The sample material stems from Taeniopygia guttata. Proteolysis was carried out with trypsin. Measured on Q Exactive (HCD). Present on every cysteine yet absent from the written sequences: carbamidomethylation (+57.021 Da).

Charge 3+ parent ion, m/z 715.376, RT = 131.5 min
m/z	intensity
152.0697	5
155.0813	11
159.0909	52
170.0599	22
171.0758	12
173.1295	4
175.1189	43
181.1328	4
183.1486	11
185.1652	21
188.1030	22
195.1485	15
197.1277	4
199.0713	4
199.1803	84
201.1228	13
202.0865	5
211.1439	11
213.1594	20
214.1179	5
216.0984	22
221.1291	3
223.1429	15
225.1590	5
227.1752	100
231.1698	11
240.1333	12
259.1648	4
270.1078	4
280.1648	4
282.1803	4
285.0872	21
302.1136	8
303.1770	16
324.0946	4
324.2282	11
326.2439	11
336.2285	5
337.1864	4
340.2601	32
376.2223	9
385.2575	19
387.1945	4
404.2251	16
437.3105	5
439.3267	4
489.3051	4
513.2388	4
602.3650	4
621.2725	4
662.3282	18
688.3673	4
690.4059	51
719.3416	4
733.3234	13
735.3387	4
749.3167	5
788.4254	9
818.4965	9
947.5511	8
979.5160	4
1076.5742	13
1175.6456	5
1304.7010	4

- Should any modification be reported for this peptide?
  Yes, the peptide is modified: deamidation on Q12.

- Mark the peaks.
  m/z 175.1189: y1 +R
m/z 385.2575: y3 +PL
m/z 690.4059: y6 +PAH
m/z 818.4965: y7 +K
m/z 947.5511: y8 +Q[Deamidated]
m/z 1076.5742: y9 +E
m/z 1175.6456: y10 +V
m/z 1304.7010: y11 +E
m/z 688.3673: y12²⁺ +A
m/z 788.4254: y14²⁺ +SL
m/z 979.5160: y18²⁺
m/z 302.1136: b2 +WD
m/z 337.1864: y6-NH3²⁺
m/z 719.3416: b13-NH3²⁺
m/z 270.1078: internal-DGP
m/z 159.0909: W immonium

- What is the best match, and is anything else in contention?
  WDGPLSLAEVEQ[Deamidated]KPAHPLR [99%]

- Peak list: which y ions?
  y1, y3, y6, y7, y8, y9, y10, y11, y12, y14 and y18.

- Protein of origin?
  Phosphatidylethanolamine-binding protein 1 (B5G191), residues 8 to 26 (not unique: other genes encoding it, 3).

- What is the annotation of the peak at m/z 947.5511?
  The annotation at m/z 947.5511 is y8, which stands for the last 8 residues (QKPAHPLR), charge 1+.